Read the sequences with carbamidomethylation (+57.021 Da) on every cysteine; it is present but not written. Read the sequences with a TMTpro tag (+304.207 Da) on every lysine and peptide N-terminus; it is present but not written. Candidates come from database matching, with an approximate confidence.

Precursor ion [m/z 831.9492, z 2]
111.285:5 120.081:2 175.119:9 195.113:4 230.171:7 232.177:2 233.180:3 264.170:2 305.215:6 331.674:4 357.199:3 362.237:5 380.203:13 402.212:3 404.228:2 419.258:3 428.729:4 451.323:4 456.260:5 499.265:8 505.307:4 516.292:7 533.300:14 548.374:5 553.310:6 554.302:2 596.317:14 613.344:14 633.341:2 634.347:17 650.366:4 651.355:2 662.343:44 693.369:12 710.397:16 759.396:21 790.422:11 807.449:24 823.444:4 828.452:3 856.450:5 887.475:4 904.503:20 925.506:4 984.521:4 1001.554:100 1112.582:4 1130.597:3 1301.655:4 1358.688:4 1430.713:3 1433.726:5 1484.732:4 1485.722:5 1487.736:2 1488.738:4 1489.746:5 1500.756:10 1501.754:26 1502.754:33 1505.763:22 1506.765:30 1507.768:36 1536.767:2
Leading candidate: GGNEPPPPPPPFR
ID confidence: very high
Modifications: only the fixed ones | Formula: C71[13C]7H116N18[15N]2O20 | Calculated mass: 1661.8850 Da | Precursor error: -0.7 ppm | Explained intensity: 59% | Backbone bonds with an ion: 10 of 12 | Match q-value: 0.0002 | Observed mass: 1661.884 Da
Interpreted peaks:
111.285 5 ?
120.081 2 immonium F
175.119 9 y1
195.113 4 internal-PP
230.171 7 ?
232.177 2 ?
233.180 3 ?
264.170 2 ?
305.215 6 intact tag
331.674 4 ?
357.199 3 ?
362.237 5 b1
380.203 13 ?
402.212 3 y3-NH3
404.228 2 y7++
419.258 3 b2
428.729 4 ?
451.323 4 ?
456.260 5 ?
499.265 8 y4-NH3
505.307 4 a3
516.292 7 y4
533.300 14 b3
548.374 5 ?
553.310 6 ?
554.302 2 ?
596.317 14 y5-NH3
613.344 14 y5
633.341 2 internal-PPPPPF
634.347 17 a4
650.366 4 ?
651.355 2 ?
662.343 44 b4
693.369 12 y6-NH3
710.397 16 y6
759.396 21 b5
790.422 11 y7-NH3
807.449 24 y7
823.444 4 ?
828.452 3 a6
856.450 5 b6
887.475 4 y8-NH3
904.503 20 y8
925.506 4 ?
984.521 4 y9-NH3
1001.554 100 y9
1112.582 4 y10-H2O
1130.597 3 y10
1301.655 4 y12
1358.688 4 ?
1430.713 3 ?
1433.726 5 ?
1484.732 4 ?
1485.722 5 ?
1487.736 2 ?
1488.738 4 ?
1489.746 5 ?
1500.756 10 ?
1501.754 26 ?
1502.754 33 ?
1505.763 22 ?
1506.765 30 ?
1507.768 36 ?
1536.767 2 ?

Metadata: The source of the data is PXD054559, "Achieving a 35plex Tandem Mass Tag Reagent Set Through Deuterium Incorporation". Organism of origin: Homo sapiens. The sample: material: cells. The digest was prepared with trypsin. Fragmentation was done with HCD.